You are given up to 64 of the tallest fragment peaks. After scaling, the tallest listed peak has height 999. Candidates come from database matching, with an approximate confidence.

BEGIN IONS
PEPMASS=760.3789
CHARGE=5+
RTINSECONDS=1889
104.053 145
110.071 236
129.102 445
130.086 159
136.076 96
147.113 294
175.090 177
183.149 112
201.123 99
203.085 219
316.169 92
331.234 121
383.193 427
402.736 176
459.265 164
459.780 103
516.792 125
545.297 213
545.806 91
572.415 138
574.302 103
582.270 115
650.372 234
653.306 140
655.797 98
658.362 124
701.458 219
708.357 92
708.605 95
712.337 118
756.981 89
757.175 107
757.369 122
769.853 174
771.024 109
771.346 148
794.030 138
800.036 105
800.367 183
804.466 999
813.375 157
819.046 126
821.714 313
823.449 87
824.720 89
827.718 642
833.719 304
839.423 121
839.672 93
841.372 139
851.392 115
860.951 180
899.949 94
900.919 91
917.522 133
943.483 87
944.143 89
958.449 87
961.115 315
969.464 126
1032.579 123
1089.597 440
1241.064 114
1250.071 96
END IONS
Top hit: MALEHAGMKPEDIDYVNTHGTSTPLGDICEIKAIK
Confidence: high, 99%
Mods: none; Elemental formula: C164H265N43O54S3; Monoisotopic mass: 3796.8474 Da; Error: +2.8 ppm; Backbone bonds with an ion: 23 of 34; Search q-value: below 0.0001; Protein: 3-oxoacyl-[acyl-carrier-protein] synthase 2 (Amuc_1327, B2UKM8); Location: 287-321; Residues the ladder does not order: M1-A2, E4-H5, G7-M8, P10-D12, N17-H19, G20-T21, P24-L25, I31-K32, A33-I34
Ion assignments: 104.05 is immonium M, 110.07 is immonium H, 129.10 is y1-H2O+, 130.09 is y1-NH3+, 136.08 is immonium Y, 147.11 is y1+, 175.09 is a2+, 203.09 is b2+, 316.17 is b3+, 331.23 is y3+, 383.19 is internal PLGD, 402.74 is y7++, 516.79 is y9++, 545.30 is y10++, 572.42 is y5+, 582.27 is b5+, 650.37 is y12++, 653.31 is b6+, 655.80 is b12++, 701.46 is y6+, 712.34 is b13++, 756.98 is precursor-NH3^5, 757.18 is precursor-NH3^5 M+1, 757.37 is precursor-NH3^5 M+2, 769.85 is b14++, 771.02 is b21+++, 800.04 is b22+++, 800.37 is b22+++ M+1, 804.47 is y7+, 813.38 is a8+, 823.45 is y16++, 833.72 is b23+++, 841.37 is b8+, 851.39 is b15++, 900.92 is b16++, 961.12 is b27+++, 969.46 is b9+, 1032.58 is y9+, 1089.60 is y10+, 1241.06 is b23-H2O++, 1250.07 is b23++

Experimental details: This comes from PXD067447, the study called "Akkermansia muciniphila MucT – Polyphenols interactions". The sample was sourced from Akkermansia muciniphila ATCC BAA-835. Conditions of this sample: strain: MucT (ATCC BAA-835); material: cells; medium: basal medium; treatment: vehicle control; time: 21 h. The protease used was trypsin. Instrument used: Orbitrap Exploris 480. Fragmentation used: HCD.